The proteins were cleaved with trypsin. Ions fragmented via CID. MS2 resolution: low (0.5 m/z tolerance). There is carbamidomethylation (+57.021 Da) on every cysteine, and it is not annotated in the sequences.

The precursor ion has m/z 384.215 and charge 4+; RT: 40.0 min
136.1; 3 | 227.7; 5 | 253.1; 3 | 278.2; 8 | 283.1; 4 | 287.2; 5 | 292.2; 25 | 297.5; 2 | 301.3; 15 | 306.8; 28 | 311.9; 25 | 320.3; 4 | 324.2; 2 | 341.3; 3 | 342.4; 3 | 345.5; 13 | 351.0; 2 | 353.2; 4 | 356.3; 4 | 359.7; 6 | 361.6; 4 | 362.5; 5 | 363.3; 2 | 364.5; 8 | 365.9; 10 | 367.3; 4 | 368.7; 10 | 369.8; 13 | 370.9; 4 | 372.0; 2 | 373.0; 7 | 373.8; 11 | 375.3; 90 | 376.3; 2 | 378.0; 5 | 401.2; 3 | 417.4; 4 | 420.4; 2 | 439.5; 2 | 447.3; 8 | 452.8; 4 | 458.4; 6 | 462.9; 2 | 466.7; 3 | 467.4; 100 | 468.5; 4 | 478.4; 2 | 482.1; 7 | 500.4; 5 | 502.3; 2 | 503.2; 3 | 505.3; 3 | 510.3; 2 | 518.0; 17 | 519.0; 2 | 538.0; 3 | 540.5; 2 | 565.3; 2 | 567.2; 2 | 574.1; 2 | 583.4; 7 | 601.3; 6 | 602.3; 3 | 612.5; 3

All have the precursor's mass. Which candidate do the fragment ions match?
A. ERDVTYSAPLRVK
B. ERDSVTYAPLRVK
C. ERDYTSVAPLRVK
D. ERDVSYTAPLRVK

Best fit: A
The matched b and y ions number 16 for A, 10 for B, 12 for C and 13 for D.

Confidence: 99%
Annotated peaks: imm(Y) at 136.1 | b5^2+ at 301.3 | y5^2+ at 306.8 | y8^3+ at 311.9 | y9^3+ at 345.5 | b6-H2O^2+ at 373.8 | b3 at 401.2 | y8^2+ at 467.4 | b4 at 500.4 | y9^2+ at 518.0 | b5 at 601.3 | b5 isotope at 602.3 | y5 at 612.5